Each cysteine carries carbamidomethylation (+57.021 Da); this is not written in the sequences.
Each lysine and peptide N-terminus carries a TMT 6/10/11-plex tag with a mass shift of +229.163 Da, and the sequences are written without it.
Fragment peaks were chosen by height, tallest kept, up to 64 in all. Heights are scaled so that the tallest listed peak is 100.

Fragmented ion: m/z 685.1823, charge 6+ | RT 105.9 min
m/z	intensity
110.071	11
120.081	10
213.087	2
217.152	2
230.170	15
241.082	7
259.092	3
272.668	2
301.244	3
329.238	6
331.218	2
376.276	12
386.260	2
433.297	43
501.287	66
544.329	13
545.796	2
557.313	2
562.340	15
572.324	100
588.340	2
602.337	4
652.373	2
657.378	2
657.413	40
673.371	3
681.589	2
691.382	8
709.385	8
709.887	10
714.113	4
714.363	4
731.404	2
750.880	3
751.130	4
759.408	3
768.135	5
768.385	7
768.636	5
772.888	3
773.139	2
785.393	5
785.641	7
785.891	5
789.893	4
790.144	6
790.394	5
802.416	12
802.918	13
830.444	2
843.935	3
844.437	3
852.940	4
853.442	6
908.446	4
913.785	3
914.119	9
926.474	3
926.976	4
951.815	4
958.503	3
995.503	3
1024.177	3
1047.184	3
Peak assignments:
ion	m/z
y1 +K	376.276
y2 +G	433.297
y2++	217.152
y3 +E	562.340
y4 +E	691.382
y14++	926.976
b8++	545.796
b9++ +L	602.337
b11++ +VD	709.385
b13++ +AD	802.416
b14++ +T	852.940
b15++ +F	926.474
b22+++	913.785
y3-H2O	544.329
y3-H2O++	272.668
y4-H2O	673.371
y12-H2O++	790.394
b4-NH3	731.404
b14-H2O++	843.935
imm(H)	110.071
imm(F)	120.081
whole tag	230.170
b11++ M+1	709.887
b13++ M+1	802.918
b14-H2O++ M+1	844.437
b14++ M+1	853.442
Candidate sequences:
1. SFRQPGTSLVDADTFHHQVRDDIFSSLEEEGK, fairly confident, 90%
Modifications: only the fixed ones | Molecular formula: C174[13C]8H279N47[15N]2O59 | Theoretical neutral mass: 4105.0547 Da | Mass error: -1.1 ppm | Explained intensity: 39% | Protein: Emerin (Emd, O08579) | Position in protein: 117-148 | Taxon: Mus musculus

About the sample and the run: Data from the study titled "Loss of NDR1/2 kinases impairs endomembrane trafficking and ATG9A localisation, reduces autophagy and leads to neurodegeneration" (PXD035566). Origin (species): Mus musculus. Sample details: strain: C57BL/6J background; material: hippocampus; time: postnatal day 20; extract: total proteome (phospho-enrichment flow-through), high-pH reversed-phase fraction; tmt mix: 5 control and 5 Ndr1/2 double knockout hippocampi; fraction: high-pH fraction 4. Digested with trypsin. Acquired on Orbitrap Eclipse with HCD.